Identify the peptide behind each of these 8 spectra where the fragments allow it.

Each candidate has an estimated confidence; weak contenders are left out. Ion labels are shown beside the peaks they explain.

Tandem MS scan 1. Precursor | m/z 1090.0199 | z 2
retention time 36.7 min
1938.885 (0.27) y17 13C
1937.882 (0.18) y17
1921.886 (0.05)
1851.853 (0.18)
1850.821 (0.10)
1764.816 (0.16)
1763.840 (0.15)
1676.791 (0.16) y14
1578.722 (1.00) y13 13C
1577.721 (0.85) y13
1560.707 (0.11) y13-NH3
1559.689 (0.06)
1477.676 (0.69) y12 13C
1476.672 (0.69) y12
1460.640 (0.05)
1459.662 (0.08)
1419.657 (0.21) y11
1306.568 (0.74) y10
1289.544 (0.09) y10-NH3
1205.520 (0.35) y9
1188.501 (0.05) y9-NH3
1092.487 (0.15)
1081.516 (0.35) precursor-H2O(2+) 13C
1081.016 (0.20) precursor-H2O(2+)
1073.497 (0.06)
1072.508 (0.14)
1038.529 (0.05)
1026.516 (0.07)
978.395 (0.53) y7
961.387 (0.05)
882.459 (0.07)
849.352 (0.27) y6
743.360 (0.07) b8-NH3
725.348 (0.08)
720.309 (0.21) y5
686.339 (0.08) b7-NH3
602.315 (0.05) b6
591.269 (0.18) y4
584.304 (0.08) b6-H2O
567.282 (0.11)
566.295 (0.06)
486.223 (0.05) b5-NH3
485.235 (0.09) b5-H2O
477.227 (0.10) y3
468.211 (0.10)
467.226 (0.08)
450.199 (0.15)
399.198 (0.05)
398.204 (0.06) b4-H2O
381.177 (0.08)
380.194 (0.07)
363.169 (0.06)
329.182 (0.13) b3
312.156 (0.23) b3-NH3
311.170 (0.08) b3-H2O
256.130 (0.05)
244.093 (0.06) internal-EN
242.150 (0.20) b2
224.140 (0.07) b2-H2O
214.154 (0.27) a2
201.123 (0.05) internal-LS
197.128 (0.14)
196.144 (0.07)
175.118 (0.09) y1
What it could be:
1. QLSSSVTGLTNIEEENC[Propionamide]QR [0.75]
2. anything else [0.25]

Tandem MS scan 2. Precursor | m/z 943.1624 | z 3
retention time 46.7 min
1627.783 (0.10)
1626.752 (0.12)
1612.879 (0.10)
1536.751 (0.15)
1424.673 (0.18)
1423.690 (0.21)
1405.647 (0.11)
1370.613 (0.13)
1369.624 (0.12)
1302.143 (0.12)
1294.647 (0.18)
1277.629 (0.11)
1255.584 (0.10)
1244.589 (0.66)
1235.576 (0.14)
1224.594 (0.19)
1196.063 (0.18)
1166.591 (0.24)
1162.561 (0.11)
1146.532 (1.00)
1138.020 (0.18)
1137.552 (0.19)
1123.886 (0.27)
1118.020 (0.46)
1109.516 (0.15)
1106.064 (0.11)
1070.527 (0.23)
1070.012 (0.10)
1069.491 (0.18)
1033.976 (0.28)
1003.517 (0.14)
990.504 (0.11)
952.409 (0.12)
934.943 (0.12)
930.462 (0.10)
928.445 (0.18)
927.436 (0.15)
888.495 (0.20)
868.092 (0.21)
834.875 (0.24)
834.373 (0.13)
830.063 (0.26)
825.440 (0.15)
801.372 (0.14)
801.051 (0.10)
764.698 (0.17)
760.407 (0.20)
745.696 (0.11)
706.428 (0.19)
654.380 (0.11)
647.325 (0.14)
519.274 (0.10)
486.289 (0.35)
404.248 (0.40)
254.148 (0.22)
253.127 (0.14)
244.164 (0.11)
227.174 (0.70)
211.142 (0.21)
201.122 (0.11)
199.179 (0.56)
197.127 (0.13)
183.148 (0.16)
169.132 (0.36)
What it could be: unknown

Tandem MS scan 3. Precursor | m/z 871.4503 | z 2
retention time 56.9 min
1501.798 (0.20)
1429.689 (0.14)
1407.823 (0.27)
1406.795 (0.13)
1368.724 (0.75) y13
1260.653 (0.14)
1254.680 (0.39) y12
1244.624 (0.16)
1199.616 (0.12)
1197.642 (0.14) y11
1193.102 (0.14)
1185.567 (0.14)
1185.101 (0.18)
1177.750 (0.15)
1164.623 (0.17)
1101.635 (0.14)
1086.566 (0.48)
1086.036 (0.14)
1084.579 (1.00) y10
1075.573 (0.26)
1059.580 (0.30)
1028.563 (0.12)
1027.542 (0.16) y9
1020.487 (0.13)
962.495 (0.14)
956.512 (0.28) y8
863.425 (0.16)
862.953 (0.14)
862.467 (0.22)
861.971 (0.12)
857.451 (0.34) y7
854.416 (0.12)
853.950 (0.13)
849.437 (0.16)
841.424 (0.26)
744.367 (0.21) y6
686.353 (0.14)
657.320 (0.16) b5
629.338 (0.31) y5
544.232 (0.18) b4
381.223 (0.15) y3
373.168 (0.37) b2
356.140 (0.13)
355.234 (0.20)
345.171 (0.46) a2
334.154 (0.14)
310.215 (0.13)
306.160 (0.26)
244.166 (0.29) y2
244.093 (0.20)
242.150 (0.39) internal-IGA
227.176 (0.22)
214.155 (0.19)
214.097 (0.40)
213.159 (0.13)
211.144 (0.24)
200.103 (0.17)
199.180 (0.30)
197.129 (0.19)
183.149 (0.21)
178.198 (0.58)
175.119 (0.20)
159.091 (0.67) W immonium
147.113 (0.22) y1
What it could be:
1. WWNGIGAVLDFTHPK via the M+1 peak [0.99]
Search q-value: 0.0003 | Protein match: Myogenesis-regulating glycosidase (MYORG, Q6NSJ0) | Location: 425-439

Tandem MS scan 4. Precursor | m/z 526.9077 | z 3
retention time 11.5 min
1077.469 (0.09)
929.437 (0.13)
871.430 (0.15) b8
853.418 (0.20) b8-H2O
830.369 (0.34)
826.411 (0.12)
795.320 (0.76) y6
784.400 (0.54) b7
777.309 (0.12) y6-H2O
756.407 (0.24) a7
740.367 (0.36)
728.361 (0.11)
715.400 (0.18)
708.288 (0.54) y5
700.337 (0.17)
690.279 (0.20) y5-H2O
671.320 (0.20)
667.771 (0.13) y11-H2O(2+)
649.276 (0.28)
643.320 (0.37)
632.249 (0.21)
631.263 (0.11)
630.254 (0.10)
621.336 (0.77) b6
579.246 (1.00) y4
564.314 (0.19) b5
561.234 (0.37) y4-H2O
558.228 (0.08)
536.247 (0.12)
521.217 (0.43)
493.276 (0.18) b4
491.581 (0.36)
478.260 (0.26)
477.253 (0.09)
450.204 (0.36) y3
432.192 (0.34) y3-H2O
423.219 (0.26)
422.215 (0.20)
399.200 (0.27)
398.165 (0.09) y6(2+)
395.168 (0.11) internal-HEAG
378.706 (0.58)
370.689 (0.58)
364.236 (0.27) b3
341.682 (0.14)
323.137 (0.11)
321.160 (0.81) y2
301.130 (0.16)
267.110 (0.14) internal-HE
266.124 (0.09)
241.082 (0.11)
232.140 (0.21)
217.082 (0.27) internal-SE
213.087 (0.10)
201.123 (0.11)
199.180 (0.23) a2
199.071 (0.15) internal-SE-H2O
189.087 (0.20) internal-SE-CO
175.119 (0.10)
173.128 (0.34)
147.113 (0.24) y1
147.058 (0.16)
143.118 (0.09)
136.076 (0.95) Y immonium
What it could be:
1. IIHEAGYSEEEC[Propionamide]K [0.90]
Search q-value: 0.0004 | Protein match: Guanine nucleotide-binding protein G(i) subunit alpha-1 (GNAI1, P63096) | Location: 55-67

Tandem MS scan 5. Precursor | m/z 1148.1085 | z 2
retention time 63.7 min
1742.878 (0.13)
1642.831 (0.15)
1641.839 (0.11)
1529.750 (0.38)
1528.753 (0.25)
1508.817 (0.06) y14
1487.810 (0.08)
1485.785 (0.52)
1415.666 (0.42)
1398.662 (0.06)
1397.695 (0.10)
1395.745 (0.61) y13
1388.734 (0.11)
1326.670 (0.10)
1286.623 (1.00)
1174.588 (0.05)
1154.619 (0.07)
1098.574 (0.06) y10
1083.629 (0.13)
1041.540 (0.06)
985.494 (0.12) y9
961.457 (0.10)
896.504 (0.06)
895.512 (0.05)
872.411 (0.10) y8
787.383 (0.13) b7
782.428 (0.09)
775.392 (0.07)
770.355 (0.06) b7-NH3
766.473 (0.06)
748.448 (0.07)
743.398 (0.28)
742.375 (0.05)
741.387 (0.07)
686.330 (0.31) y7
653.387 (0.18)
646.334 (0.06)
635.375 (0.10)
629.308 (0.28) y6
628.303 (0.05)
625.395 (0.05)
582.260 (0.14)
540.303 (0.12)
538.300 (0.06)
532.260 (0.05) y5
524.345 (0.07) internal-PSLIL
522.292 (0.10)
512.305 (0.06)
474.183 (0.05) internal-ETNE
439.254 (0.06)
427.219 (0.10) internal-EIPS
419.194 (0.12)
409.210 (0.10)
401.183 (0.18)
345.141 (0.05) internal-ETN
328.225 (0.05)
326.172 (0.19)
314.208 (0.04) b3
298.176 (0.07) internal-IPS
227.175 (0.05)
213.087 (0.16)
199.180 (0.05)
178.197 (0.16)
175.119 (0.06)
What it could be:
1. SLLETNEIPSLILWGPPGC[Propionamide]GK [0.35]
2. anything else [0.65]

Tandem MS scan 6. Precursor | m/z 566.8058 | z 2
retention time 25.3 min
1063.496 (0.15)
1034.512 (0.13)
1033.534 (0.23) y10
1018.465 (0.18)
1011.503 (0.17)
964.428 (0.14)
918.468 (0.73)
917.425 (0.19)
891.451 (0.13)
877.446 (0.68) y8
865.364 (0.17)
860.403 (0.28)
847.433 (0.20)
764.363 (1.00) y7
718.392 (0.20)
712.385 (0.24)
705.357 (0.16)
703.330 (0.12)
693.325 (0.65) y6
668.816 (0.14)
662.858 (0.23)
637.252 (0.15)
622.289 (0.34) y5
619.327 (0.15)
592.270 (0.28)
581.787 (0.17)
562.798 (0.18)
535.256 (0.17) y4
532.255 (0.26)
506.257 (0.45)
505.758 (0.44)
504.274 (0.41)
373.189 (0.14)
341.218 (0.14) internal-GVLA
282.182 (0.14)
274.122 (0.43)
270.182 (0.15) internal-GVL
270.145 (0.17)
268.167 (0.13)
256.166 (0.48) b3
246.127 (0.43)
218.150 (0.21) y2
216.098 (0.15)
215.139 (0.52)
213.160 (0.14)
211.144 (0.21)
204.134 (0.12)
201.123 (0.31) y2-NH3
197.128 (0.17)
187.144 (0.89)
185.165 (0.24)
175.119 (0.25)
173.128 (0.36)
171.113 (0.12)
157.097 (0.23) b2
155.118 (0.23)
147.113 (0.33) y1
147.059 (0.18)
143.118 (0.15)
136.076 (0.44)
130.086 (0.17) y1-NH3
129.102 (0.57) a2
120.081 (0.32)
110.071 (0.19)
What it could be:
1. VGVLAASME[Carbamidomethyl]AK [0.40]
2. VGVLAASM[Carbamidomethyl]EAK [0.35]
3. anything else [0.25]

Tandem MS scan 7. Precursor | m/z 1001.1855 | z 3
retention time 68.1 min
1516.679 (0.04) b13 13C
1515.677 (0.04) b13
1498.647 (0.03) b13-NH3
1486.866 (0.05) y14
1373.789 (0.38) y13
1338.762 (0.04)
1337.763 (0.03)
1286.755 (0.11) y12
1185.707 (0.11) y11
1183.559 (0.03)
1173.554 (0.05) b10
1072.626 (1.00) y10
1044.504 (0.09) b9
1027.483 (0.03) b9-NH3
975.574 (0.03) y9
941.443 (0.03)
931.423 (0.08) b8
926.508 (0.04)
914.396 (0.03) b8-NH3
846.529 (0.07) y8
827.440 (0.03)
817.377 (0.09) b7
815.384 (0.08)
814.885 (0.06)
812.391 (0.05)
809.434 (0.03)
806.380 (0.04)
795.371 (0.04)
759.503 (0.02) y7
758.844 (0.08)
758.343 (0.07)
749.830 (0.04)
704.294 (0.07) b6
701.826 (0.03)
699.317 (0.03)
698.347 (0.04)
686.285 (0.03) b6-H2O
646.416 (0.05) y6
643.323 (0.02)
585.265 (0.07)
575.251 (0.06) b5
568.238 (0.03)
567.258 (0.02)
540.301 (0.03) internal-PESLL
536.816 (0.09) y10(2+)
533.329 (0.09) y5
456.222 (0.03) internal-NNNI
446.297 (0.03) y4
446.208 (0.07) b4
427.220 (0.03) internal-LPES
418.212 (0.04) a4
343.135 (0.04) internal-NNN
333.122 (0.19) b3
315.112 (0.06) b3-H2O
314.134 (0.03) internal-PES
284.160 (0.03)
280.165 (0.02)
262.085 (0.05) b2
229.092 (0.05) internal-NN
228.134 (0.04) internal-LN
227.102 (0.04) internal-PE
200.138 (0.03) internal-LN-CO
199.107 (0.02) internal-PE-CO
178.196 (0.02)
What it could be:
1. C[Propionamide]SALEELNLENNNISTLPESLLSSLVK [0.75]
2. anything else [0.25]

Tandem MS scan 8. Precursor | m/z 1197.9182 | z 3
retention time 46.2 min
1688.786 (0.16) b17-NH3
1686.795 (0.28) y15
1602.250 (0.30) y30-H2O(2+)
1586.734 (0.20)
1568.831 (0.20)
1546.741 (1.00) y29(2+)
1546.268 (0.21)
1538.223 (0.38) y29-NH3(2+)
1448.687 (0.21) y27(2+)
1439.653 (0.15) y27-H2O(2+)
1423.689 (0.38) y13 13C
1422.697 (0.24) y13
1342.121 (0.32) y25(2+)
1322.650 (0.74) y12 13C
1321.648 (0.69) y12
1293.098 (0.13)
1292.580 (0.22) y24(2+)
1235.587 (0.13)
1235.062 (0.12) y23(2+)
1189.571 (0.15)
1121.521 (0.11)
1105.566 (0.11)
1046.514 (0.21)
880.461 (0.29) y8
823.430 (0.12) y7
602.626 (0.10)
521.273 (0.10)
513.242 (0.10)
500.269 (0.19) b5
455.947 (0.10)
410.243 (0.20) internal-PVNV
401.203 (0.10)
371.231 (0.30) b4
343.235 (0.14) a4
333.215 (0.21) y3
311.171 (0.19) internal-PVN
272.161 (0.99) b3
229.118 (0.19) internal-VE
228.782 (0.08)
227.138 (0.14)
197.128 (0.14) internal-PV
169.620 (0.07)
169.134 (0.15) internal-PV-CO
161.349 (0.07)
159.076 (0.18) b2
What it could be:
1. TGLVEPVNVVDN[Deamidated]GDGTHTVTYTPSQEGPYMVSVK [0.90]
Protein match: Isoform 8 of Filamin-B (FLNB, O75369-8) | Location: 1494-1527

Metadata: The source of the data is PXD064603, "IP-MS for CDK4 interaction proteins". Source organism: Homo sapiens. Flag immunoprecipitation-mass spectrometry was used to find proteins that interact with CDK4, seeking deubiquitinases that control CDK4 stability. HEK-293T cells were transfected with Flag-tagged CDK4 or an empty Flag vector and the anti-Flag pull-downs were compared. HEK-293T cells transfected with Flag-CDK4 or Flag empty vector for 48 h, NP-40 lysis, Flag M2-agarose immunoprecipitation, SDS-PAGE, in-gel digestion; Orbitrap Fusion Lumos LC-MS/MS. Sample conditions: strain: HEK-293T; material: cells; genotype: Flag empty vector; treatment: anti-Flag immunoprecipitation; time: 48 h after transfection; extract: Flag M2-agarose pull-down, SDS-PAGE. The digestion used trypsin. Which instrument and fragmentation? Orbitrap Fusion Lumos and HCD.